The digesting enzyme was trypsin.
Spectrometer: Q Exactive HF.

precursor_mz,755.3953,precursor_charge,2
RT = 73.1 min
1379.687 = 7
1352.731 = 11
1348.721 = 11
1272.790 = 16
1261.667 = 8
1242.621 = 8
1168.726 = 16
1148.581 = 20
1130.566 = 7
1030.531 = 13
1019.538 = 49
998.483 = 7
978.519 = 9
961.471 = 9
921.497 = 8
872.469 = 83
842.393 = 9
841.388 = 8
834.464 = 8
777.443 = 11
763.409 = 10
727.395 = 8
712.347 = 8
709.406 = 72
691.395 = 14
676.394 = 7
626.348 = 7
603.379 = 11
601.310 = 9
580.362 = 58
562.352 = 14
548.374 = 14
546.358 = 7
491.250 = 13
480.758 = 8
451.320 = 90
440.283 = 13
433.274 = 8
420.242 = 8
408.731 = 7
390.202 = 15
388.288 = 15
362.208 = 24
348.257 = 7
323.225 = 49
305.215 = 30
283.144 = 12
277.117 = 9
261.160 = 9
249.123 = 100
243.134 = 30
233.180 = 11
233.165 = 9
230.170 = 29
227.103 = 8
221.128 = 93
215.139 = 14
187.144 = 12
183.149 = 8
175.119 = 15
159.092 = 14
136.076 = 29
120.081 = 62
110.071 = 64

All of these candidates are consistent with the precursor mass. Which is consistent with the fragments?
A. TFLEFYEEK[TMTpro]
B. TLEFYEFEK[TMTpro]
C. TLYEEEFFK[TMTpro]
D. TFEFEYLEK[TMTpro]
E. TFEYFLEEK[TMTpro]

Candidate A.

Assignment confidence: almost certain, 99%
Fragment matches:
ion	m/z
F immonium	120.08
Y immonium	136.08
LE-CO internal	215.14
a2	221.13
FL-CO internal	233.17
LE internal	243.13
b2	249.12
FL internal	261.16
EF internal	277.12
tag ion	305.22
b3	362.21
FLE internal	390.20
y1	451.32
b4	491.25
y2-H2O	562.35
y2	580.36
y3-H2O	691.40
y3	709.41
y4	872.47
y5	1019.54
y6-H2O	1130.57
y6	1148.58
y7	1261.67